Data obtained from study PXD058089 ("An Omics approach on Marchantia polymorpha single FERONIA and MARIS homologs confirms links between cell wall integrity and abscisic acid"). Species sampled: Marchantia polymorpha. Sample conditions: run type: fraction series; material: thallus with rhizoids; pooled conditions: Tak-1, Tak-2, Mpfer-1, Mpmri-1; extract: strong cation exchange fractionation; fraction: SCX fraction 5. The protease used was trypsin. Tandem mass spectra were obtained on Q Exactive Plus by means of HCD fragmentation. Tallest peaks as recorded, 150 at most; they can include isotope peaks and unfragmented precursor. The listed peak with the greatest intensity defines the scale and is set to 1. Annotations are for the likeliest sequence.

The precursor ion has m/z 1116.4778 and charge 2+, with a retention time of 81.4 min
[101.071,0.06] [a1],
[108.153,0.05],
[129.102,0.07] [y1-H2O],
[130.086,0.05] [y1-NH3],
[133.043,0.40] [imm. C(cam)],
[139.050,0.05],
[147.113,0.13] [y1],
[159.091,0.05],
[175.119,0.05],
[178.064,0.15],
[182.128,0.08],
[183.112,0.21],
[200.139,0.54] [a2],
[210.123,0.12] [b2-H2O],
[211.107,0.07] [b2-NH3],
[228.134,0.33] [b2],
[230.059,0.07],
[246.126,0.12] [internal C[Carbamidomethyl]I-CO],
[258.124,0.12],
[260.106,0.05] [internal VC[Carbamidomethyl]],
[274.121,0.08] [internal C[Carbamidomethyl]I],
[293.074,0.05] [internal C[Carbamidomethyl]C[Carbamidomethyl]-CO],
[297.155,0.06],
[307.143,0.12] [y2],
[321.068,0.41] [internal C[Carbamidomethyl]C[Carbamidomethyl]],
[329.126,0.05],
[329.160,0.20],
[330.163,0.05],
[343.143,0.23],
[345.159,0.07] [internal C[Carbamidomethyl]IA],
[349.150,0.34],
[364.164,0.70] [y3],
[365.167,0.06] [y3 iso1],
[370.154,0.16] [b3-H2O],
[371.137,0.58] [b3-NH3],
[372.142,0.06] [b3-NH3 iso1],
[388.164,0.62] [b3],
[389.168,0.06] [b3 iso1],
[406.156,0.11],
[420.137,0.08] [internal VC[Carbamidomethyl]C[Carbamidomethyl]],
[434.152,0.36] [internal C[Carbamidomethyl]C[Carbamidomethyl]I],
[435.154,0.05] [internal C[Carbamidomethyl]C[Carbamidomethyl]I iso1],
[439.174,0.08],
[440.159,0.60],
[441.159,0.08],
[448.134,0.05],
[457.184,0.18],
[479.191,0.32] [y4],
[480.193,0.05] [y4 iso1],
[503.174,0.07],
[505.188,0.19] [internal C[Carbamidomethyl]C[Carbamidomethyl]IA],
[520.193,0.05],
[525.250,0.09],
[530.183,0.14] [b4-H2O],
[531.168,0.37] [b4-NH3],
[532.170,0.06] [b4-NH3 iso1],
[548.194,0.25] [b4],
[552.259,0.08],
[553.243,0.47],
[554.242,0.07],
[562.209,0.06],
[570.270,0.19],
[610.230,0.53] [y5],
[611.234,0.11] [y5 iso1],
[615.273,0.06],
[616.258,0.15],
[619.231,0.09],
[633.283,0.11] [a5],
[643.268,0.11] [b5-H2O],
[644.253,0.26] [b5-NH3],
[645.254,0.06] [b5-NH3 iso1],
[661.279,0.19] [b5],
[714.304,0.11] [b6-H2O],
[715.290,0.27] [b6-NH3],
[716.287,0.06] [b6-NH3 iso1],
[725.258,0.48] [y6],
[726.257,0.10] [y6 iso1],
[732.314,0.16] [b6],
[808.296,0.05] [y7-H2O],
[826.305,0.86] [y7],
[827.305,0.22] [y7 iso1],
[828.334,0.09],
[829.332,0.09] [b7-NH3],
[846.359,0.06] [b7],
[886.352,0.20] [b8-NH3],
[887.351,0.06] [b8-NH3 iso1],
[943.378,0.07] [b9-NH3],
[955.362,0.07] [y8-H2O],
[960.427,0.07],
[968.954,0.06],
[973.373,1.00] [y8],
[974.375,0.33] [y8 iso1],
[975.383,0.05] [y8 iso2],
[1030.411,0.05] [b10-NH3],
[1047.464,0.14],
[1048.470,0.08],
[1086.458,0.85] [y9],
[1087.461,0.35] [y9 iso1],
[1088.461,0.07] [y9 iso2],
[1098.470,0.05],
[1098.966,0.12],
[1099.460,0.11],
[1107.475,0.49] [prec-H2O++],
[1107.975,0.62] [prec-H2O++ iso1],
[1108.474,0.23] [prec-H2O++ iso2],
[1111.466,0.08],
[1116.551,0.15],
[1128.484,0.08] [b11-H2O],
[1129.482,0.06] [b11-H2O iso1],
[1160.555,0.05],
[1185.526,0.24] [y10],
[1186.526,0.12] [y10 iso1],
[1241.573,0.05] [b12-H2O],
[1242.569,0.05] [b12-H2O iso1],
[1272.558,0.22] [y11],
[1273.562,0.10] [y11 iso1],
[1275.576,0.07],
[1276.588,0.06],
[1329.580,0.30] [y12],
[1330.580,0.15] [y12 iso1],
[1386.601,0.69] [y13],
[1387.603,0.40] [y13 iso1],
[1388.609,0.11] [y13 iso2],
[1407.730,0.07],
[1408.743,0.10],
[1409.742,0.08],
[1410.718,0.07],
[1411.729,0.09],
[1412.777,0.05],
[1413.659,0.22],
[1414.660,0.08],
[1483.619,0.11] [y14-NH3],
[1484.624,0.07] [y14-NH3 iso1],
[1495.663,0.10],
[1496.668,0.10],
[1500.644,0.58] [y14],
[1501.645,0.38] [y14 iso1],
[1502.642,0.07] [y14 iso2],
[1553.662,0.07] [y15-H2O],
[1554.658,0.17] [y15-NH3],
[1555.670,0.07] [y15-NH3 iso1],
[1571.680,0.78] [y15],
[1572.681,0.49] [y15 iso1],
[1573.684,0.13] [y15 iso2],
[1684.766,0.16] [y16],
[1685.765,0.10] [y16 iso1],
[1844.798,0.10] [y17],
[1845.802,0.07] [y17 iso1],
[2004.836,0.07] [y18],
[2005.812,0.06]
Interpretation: QVC[Carbamidomethyl]C[Carbamidomethyl]IANGGSVLFTDMDGC[Carbamidomethyl]K - 99%
Formula: C90H146N26O32S4
Bond coverage: 18 of 19
Protein match: Uncharacterized protein (AXG93_2193s1040, A0A176VRI4)
Residues: 52-71
Organism: Marchantia polymorpha
Observed mass: 2230.941 Da
Stretches of unproven order: Q1-V2